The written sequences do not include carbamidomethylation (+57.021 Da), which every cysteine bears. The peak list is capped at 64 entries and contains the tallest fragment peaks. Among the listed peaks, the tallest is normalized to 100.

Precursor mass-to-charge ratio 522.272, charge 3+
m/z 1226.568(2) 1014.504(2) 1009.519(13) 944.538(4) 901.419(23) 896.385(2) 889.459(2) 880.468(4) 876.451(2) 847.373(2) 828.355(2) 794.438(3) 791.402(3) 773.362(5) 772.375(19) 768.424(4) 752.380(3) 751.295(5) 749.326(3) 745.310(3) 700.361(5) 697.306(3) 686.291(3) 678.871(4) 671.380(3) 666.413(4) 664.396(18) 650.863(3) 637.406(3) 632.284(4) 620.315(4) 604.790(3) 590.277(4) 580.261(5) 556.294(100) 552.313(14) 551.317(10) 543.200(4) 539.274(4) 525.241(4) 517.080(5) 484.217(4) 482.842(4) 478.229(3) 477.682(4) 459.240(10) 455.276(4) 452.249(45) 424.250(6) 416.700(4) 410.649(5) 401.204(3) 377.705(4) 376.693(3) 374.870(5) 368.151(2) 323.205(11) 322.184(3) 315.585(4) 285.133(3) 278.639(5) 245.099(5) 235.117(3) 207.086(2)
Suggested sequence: QVIE[Dehydrated]VLETDPHFR (moderate, 80%)
Observed mass: 1563.794 Da
Ion assignments:
m/z 556.294: y4
m/z 452.249: b4
m/z 901.419: y7
m/z 772.375: y6
m/z 664.396: b6
m/z 1009.519: b9
m/z 323.205: b3-18
m/z 459.240: y3
m/z 551.317: b5
m/z 539.274: y4-17
m/z 285.133: int(HF)
m/z 235.117: int(PH)
m/z 322.184: y2
m/z 1014.504: y8

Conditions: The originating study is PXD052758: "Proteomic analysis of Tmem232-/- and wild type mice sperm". Source organism: Mus musculus. Sample conditions: material: sperm from caudal epididymis; time: 8 weeks old; multiplexed genotypes: Tmem232 knockout and wild type. The digesting enzyme was trypsin. Spectra from timsTOF Pro. The software merged each recognised isotope cluster into one peak at charge 1.